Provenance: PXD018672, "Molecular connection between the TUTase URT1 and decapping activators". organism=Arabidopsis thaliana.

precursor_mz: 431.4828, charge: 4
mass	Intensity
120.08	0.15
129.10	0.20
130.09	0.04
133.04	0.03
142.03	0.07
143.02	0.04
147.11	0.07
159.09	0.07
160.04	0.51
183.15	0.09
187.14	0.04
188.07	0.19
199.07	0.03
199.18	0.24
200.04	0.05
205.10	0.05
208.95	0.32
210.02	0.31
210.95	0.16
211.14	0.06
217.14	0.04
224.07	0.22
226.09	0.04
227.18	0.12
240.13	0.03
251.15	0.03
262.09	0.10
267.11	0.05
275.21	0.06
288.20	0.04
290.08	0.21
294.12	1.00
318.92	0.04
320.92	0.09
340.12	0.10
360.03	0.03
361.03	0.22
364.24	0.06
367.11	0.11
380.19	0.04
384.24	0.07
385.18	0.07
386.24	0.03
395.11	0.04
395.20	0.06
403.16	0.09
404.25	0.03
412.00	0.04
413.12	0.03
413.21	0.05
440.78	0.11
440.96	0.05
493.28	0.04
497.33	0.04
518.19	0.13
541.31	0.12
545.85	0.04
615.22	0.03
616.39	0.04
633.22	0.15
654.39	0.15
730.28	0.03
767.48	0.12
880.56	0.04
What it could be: {"C[Carbamidomethyl]ELDDPLILIHEKK": "99%"}
Mods: carbamidomethylation on C1; Monoisotopic mass: 1721.9022 Da; Intensity explained: 29%; Bond coverage: 12 of 13; Organism: Arabidopsis thaliana; Measured neutral mass: 1721.902 Da; Order not fixed by the main ion series: C1-E2
Assignments: 290.08 b2, 129.10 y1-H2O, 654.39 y5, 633.22 b5, 518.19 b4, 541.31 y4, 767.48 y6, 440.78 y7++, 262.09 a2, 403.16 b3, 147.11 y1, 384.24 y6++, 275.21 y2, 395.20 int. HEK, 364.24 y9+++, 880.56 y7, 497.33 y8++, 380.19 int. IHE, 130.09 y1-NH3, 545.85 y9++, 493.28 int. LIHE, 404.25 y3, 386.24 y3-H2O, 133.04 a1